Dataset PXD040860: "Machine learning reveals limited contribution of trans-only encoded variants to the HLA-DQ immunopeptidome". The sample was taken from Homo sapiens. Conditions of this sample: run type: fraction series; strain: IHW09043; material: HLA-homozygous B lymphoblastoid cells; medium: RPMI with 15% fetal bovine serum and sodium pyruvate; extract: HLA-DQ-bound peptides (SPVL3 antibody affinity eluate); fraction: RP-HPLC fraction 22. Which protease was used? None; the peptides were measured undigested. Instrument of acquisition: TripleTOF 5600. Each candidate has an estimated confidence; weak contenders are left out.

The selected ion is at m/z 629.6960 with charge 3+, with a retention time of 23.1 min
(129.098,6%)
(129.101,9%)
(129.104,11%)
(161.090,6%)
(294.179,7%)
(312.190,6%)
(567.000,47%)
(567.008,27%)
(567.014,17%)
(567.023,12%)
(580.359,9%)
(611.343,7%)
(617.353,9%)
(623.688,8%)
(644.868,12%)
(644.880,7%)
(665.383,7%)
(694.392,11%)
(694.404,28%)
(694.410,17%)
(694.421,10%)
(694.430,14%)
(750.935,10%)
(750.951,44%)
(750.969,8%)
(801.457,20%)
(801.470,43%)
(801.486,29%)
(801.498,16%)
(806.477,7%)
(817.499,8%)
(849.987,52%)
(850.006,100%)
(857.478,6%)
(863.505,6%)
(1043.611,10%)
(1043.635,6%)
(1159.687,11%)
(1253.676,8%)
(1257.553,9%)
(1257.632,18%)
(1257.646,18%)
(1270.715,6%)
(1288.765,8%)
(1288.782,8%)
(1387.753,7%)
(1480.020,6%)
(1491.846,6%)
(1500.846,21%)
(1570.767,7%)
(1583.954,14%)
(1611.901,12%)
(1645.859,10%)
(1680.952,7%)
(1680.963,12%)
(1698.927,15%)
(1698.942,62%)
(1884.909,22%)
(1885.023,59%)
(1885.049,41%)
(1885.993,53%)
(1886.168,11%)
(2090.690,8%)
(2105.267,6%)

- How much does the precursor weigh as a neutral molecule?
  By the relation M = (m/z − 1.00728) × 3, M is 1886.066 Da.

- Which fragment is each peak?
  - 817.50: y8+
- 1159.69: y11+
- 580.36: y11++
- 644.87: y12++
- 694.40: y13++
- 750.95: y14++
- 801.47: y15++
- 850.01: y16++
- 567.00: y16+++
- 1270.72: b12+
- 1611.90: b16+
- 1043.61: y10-NH3+
- 1583.95: y15-H2O+
- 1680.96: y16-H2O+
- 1253.68: b12-NH3+
- 161.09: a2+
- 623.69: precursor-H2O+++
- 312.19: int(PTL)

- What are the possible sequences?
  STPTLVEVSRSLGKVGTR, probability 99%